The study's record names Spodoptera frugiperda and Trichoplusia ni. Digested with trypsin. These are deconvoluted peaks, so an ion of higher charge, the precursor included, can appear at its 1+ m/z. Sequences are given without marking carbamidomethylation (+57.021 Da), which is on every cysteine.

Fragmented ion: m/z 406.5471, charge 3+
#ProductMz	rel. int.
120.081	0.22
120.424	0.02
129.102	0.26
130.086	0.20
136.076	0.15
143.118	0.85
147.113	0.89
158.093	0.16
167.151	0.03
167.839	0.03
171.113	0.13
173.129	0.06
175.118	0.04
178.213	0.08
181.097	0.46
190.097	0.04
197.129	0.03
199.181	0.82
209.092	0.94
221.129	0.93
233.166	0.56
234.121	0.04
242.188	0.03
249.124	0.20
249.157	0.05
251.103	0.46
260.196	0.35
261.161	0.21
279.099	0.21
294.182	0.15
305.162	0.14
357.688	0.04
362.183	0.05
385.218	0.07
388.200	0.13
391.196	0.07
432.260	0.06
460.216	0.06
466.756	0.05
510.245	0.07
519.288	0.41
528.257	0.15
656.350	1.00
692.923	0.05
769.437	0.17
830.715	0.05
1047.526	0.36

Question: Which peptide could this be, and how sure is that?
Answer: GLDYLHSERK
Est. probability: 99%

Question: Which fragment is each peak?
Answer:
* 129.102 = y1-H2O
* 130.086 = y1-NH3
* 136.076 = imm. Y
* 143.118 = a2
* 147.113 = y1
* 171.113 = b2
* 385.218 = y6^2
* 432.260 = y3
* 466.756 = y7^2
* 510.245 = int HSER
* 519.288 = y4
* 656.350 = y5
* 769.437 = y6
* 1047.526 = y8

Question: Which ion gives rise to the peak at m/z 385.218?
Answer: Identity of m/z 385.218: y6^2 - the last 6 residues (LHSERK), charge 2+.